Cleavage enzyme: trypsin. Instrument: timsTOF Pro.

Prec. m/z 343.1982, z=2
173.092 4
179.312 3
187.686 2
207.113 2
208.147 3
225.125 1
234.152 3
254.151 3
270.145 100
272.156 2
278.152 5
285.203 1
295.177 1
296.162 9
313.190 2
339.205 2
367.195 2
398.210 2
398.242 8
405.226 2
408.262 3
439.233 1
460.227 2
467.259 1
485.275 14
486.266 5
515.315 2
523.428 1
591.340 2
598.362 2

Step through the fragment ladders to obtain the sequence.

The precursor is at m/z 343.1982, its charge is 2+, and its neutral mass is 684.382 Da.

y ions: C-terminus first, starting mass water plus a proton (19.018):
y2 173.092: +154.074 = a gap (could be G + P, in either order)
y3 270.145: +97.053 = P
y4 398.242: +128.097 = K
y5 485.275: +87.033 = S
y6 598.362: +113.087 = L/I
From: last y ion; to: whole peptide (MH+); difference: 87.03 = S

The steps fix SLSKP<gap 154.074>, where a mass stands for residues that they leave open. Read L as L or I.

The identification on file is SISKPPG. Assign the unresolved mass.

154.074: PG, 154.074 by calculation
Whole peptide: calculated 684.381 Da, measured 684.382.

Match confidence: near certain
Fragment assignments: y2 = 173.092, y3 = 270.145, int(SKP-H2O) = 295.177, int(SKP) = 313.190, y4 = 398.242, y5-H2O = 467.259, y5 = 485.275, y6 = 598.362